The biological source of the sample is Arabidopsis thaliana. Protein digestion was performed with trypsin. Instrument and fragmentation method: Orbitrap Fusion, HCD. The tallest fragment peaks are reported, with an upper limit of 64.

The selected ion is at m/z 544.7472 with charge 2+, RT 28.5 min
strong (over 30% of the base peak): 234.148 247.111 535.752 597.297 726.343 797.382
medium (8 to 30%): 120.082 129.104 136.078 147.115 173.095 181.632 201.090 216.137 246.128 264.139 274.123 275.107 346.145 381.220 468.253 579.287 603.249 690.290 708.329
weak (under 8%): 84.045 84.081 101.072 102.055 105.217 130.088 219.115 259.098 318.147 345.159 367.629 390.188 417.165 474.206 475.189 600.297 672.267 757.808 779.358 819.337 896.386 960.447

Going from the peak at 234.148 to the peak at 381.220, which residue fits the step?
That is a gap of 147.072, so it matches phenylalanine (F) (residue mass 147.068).

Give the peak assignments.
84.045	immonium E-H2O
84.081	immonium K-NH3
101.072	a1
102.055	immonium E
120.082	immonium F
129.104	y1-H2O
130.088	y1-NH3
136.078	immonium Y
147.115	y1
173.095	int(AE-CO)
201.090	int(AE)
216.137	y2-H2O
234.148	y2
259.098	int(EE)
264.139	a2
274.123	b2-H2O
275.107	b2-NH3
345.159	b3-H2O
346.145	b3-NH3
381.220	y3
390.188	y7-H2O^2
468.253	y4
474.206	b4-H2O
475.189	b4-NH3
535.752	p-H2O^2
579.287	y5-H2O
597.297	y5
603.249	b5-H2O
690.290	b6-H2O
708.329	y6-H2O
726.343	y6
797.382	y7
960.447	y8

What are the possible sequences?
#1 QYAEESFSK 99%